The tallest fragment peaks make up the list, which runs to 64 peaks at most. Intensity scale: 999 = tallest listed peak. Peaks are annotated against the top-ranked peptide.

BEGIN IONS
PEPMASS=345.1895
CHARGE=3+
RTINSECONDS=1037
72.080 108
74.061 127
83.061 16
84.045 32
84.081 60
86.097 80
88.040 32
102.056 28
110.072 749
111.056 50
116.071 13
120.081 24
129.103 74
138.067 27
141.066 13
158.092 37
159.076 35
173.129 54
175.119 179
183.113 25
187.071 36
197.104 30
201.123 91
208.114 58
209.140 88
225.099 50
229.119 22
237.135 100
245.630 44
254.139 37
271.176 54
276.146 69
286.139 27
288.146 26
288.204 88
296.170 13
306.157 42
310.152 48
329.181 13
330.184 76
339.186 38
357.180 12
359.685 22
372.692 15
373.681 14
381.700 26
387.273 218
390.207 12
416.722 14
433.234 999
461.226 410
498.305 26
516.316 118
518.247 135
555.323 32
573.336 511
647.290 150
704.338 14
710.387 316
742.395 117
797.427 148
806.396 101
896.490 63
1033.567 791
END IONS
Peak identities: [(433.234, "a4"), (110.072, "H immonium"), (573.336, "y5"), (461.226, "b4"), (710.387, "y6"), (387.273, "y3"), (175.119, "y1"), (647.290, "b6"), (797.427, "y7"), (518.247, "b5"), (516.316, "y4"), (72.080, "V immonium"), (237.135, "b2"), (201.123, "EV-28 internal"), (209.140, "a2"), (288.204, "y2"), (86.097, "L/I immonium"), (896.490, "y8"), (271.176, "y2-17"), (225.099, "SH internal"), (306.157, "b3-18"), (339.186, "precursor-18^3"), (158.092, "y1-17"), (187.071, "GE internal"), (159.076, "GE-28 internal"), (84.045, "E-18 immonium"), (555.323, "y5-18"), (197.104, "SH-28 internal"), (102.056, "E immonium"), (286.139, "GEV internal"), (498.305, "y4-18"), (229.119, "EV internal"), (373.681, "b7^2"), (296.170, "a3"), (390.207, "y7-18^2")]
Peptide matches:
1. HVSHGEVLR (prob. 0.99)
PTMs: none; Theoretical neutral mass: 1032.5465 Da; Error: +0.2 ppm; Matched intensity: 72%; Bonds covered: 8 of 8; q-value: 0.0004; Organism: Homo sapiens; Order not shown by the fragments: none

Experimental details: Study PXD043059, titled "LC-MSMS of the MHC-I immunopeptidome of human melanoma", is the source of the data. In terms of species, the sample is from Homo sapiens. Sample conditions: extract: MHC class I immunoprecipitated peptides. Undigested sample; no protease applied. The instrument in this experiment was orbitrap.